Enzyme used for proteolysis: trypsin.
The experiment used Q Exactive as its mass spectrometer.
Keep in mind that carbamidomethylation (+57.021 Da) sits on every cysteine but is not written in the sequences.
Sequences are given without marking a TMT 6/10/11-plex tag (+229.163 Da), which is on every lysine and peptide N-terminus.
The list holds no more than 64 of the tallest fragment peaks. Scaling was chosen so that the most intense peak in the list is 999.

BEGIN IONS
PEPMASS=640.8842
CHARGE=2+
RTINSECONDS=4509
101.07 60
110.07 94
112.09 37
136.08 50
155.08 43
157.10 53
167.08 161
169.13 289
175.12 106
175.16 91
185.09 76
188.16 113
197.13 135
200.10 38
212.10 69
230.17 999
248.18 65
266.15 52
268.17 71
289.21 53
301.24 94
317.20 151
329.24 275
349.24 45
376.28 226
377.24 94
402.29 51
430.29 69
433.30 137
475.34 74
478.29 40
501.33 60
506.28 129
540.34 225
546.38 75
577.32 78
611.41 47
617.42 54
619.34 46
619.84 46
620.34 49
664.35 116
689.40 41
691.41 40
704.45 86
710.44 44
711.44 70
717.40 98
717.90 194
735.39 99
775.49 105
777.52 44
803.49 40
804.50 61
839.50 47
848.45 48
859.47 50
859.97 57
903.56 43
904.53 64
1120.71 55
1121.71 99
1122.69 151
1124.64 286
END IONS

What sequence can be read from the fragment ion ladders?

Neutral mass 1279.754 Da (precursor m/z 640.8842, 2+).

y series, C-terminal residue first, counted from water plus a proton (19.018):
y1 376.28: +357.26 = K(+229.16)
y2 433.30: +57.02 = G
y3 546.38: +113.08 = L/I
y4 617.42: +71.04 = A
y5 704.45: +87.03 = S
y6 775.49: +71.04 = A
y7 904.53: +129.04 = E
From the last y ion to the intact peptide (MH+): 376.23 = F with the terminal +229.16

Starting from a proton (1.007), the b series reads from the N-terminus:
b1 377.24: +376.23 = F with the terminal +229.16
b2 506.28: +129.04 = E
b3 577.32: +71.04 = A
b4 664.35: +87.03 = S
b5 735.39: +71.04 = A
Gap between the last b ion and the whole peptide (MH+, less water): 527.36 = a gap that this step does not resolve

Result: FEASALGK, 1279.754 Da (calculated). Telling L from I takes more than these masses.

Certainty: confident, 99%
Peak annotations: 230.17 intact tag | 349.24 a1 | 376.28 y1 | 377.24 b1 | 433.30 y2 | 478.29 a2 | 506.28 b2 | 546.38 y3 | 577.32 b3 | 617.42 y4 | 664.35 b4 | 704.45 y5 | 735.39 b5 | 775.49 y6 | 904.53 y7